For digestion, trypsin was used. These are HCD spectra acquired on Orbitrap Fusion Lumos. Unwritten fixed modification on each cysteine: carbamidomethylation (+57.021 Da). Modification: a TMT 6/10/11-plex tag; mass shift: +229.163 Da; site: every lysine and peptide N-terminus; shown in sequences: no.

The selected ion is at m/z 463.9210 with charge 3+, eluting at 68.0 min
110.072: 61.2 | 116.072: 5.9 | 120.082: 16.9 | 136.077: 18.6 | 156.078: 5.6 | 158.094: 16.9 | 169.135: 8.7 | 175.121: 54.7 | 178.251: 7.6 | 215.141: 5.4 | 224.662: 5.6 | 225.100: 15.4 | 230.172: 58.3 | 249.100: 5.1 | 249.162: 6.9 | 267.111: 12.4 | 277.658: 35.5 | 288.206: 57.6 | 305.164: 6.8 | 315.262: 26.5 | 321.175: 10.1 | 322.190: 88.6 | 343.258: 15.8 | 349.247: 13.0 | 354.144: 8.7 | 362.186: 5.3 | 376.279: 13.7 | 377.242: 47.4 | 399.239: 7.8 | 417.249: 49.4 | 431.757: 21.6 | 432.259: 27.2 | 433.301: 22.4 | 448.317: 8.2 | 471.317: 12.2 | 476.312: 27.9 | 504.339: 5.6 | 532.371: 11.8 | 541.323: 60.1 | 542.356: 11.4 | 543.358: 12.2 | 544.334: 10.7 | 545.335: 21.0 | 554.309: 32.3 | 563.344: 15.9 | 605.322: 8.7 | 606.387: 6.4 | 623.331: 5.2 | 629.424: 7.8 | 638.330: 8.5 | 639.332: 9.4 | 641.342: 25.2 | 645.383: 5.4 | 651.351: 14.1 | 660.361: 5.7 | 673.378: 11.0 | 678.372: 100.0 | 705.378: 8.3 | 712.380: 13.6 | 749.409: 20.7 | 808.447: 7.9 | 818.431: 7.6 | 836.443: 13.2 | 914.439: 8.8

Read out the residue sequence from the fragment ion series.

The precursor, m/z 463.9210 with charge state 3+, has neutral mass 1388.741 Da.

Take water plus a proton (19.018) as the start and read the y series from the C-terminus:
y1 175.121: +156.103 = R
y2 288.206: +113.085 = L/I
y3 417.249: +129.043 = E
y4 554.309: +137.060 = H
y5 641.342: +87.033 = S
y6 712.380: +71.038 = A
y8 914.439: +202.059 = a gap that fits A + M, or D + S (order open)
What is left from the last y ion to MH+: 475.31 = a gap that fits F + V, after taking off the terminal +229.16 (order open)

From the N-terminus, the b series, with one proton (1.007) as its origin:
b1 377.242: +376.235 = F with the terminal +229.16
b2 476.312: +99.070 = V
b3 563.344: +87.032 = S
b4 678.372: +115.028 = D
b5 749.409: +71.037 = A
b6 836.443: +87.034 = S

Sequence matched: FVSDASHELR (theoretical mass 1388.725 Da). The steps do not tell L from I, so the letters chosen there are not shown by the ladders.

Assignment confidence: confident
Ion assignments: 110.072 -> imm(H) | 120.082 -> imm(F) | 158.094 -> y1-NH3 | 175.121 -> y1 | 225.100 -> internal SH | 230.172 -> cleaved tag | 249.100 -> internal HE-H2O | 267.111 -> internal HE | 277.658 -> y4(2+) | 288.206 -> y2 | 321.175 -> y5(2+) | 349.247 -> a1 | 354.144 -> internal SHE | 377.242 -> b1 | 399.239 -> y3-H2O | 417.249 -> y3 | 448.317 -> a2 | 476.312 -> b2 | 545.335 -> b3-H2O | 554.309 -> y4 | 563.344 -> b3 | 623.331 -> y5-H2O | 641.342 -> y5 | 660.361 -> b4-H2O | 678.372 -> b4 | 712.380 -> y6 | 749.409 -> b5 | 808.447 -> a6 | 818.431 -> b6-H2O | 836.443 -> b6 | 914.439 -> y8
Further peaks fit a co-eluting peptide: ISNESPVGK (3+), giving 376.279 -> y1 | 433.301 -> y2 | 532.371 -> y3 | 544.334 -> b3 | 629.424 -> y4 | 673.378 -> b4